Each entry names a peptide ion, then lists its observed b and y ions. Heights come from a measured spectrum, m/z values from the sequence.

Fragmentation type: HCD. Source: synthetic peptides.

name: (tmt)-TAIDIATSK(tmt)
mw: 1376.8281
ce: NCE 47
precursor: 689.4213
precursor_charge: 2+
mz: [331.218,376.276,402.255,463.308,515.339,564.355,630.366,635.393,743.450,748.477,814.487,863.504,915.535,976.588]
height: [91,31,83,25,17,17,100,15,12,8,7,4,1,1]
label: ["b1","y1","b2","y2","b3","y3","b4","y4","b5","y5","b6","y6","b7","y7"]

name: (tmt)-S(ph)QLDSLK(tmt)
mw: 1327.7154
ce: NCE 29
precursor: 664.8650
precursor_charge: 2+
mz: [376.276,397.169,489.360,525.227,576.392,638.311,691.419,753.338,804.503,840.370,932.561,953.454]
height: [48,40,14,3,100,16,29,38,16,2,20,2]
label: ["y1","b1","y2","b2","y3","b3","y4","b4","y5","b5","y6","b6"]

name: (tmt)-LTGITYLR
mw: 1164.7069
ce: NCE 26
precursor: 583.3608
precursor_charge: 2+
mz: [175.119,288.203,343.254,444.302,451.266,501.323,614.407,715.455,722.420,823.467,878.518,991.603]
height: [100,6,52,13,3,10,30,48,17,73,64,67]
label: ["y1","y2","b1","b2","y3","b3","b4","b5","y6","y7","b6","b7"]